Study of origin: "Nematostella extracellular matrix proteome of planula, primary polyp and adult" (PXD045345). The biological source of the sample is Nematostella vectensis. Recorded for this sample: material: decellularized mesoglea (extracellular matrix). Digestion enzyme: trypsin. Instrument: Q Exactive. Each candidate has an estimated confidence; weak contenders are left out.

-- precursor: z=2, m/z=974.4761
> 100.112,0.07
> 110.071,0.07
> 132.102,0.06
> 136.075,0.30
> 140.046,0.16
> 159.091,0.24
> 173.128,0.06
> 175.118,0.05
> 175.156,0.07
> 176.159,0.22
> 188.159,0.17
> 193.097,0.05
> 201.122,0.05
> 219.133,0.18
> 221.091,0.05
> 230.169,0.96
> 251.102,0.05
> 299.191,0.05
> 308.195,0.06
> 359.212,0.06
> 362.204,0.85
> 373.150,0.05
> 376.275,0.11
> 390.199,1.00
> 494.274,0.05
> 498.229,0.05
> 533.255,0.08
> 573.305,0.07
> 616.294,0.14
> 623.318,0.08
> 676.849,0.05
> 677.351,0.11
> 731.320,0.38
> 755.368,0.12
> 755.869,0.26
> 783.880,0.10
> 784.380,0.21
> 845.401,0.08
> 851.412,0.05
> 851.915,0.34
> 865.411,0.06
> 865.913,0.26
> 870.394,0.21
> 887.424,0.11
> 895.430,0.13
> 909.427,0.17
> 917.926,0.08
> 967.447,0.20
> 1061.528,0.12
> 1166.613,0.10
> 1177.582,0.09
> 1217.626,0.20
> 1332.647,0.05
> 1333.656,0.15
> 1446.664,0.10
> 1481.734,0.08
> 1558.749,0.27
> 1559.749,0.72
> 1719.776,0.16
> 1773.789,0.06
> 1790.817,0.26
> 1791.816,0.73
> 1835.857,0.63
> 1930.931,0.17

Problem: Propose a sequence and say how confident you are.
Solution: [+229.1629]-C[+57.0215]PEDRPPLWEGYSL
Certainty: almost certain, 99%
Lower-ranked matches: none in contention

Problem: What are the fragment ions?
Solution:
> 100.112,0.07 [n/a]
> 110.071,0.07 [n/a]
> 132.102,0.06 [y1+]
> 136.075,0.30 [imm Y]
> 140.046,0.16 [n/a]
> 159.091,0.24 [imm W]
> 173.128,0.06 [n/a]
> 175.118,0.05 [n/a]
> 175.156,0.07 [n/a]
> 176.159,0.22 [n/a]
> 188.159,0.17 [n/a]
> 193.097,0.05 [n/a]
> 201.122,0.05 [y2-H2O+]
> 219.133,0.18 [y2+]
> 221.091,0.05 [n/a]
> 230.169,0.96 [whole tag]
> 251.102,0.05 [n/a]
> 299.191,0.05 [n/a]
> 308.195,0.06 [internal PPL]
> 359.212,0.06 [n/a]
> 362.204,0.85 [a1+]
> 373.150,0.05 [internal WEG]
> 376.275,0.11 [n/a]
> 390.199,1.00 [b1+]
> 494.274,0.05 [internal PPLW]
> 498.229,0.05 [internal PEDR]
> 533.255,0.08 [n/a]
> 573.305,0.07 [n/a]
> 616.294,0.14 [b3+]
> 623.318,0.08 [internal PPLWE]
> 676.849,0.05 [n/a]
> 677.351,0.11 [n/a]
> 731.320,0.38 [b4+]
> 755.368,0.12 [b10++]
> 755.869,0.26 [n/a]
> 783.880,0.10 [b11++]
> 784.380,0.21 [n/a]
> 845.401,0.08 [n/a]
> 851.412,0.05 [n/a]
> 851.915,0.34 [n/a]
> 865.411,0.06 [b12++]
> 865.913,0.26 [n/a]
> 870.394,0.21 [b5-NH3+]
> 887.424,0.11 [b5+]
> 895.430,0.13 [n/a]
> 909.427,0.17 [n/a]
> 917.926,0.08 [n/a]
> 967.447,0.20 [b6-NH3+]
> 1061.528,0.12 [y9+]
> 1166.613,0.10 [n/a]
> 1177.582,0.09 [b8-NH3+]
> 1217.626,0.20 [y10+]
> 1332.647,0.05 [y11+]
> 1333.656,0.15 [n/a]
> 1446.664,0.10 [n/a]
> 1481.734,0.08 [n/a]
> 1558.749,0.27 [y13+]
> 1559.749,0.72 [n/a]
> 1719.776,0.16 [n/a]
> 1773.789,0.06 [n/a]
> 1790.817,0.26 [n/a]
> 1791.816,0.73 [n/a]
> 1835.857,0.63 [n/a]
> 1930.931,0.17 [n/a]